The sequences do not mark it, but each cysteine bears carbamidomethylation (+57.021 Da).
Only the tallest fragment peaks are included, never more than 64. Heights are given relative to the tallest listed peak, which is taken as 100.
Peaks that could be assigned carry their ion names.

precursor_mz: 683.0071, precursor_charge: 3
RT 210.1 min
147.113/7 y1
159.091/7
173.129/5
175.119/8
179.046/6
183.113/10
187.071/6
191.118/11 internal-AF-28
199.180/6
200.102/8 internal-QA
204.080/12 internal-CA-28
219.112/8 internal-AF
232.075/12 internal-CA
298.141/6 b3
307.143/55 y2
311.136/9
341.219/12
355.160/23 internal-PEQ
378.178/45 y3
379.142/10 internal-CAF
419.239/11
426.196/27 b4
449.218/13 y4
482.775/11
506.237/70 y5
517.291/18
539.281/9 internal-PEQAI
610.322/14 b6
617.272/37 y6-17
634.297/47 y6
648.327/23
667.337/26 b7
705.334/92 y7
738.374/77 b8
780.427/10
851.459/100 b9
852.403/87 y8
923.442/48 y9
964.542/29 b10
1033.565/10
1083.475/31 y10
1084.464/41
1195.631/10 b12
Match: APEQAIGALLCAFAQGAACK, 99%
PTMs: only the fixed ones
Formula: C88H143N25O27S2
Calculated monoisotopic mass: 2046.0027 Da
Precursor mass error: -1.6 ppm
Bonds covered: 16 of 19
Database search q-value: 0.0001
Neutral mass: 2045.999 Da

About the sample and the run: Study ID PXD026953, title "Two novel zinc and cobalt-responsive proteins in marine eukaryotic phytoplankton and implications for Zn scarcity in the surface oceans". The sample: organism: Thalassiosira pseudonana; strain: CCMP1335; material: whole cells; treatment: zinc added (no cobalt); time: log phase; medium: EDTA-buffered trace metal seawater medium. Digested with trypsin. Instrument for these spectra: Q Exactive.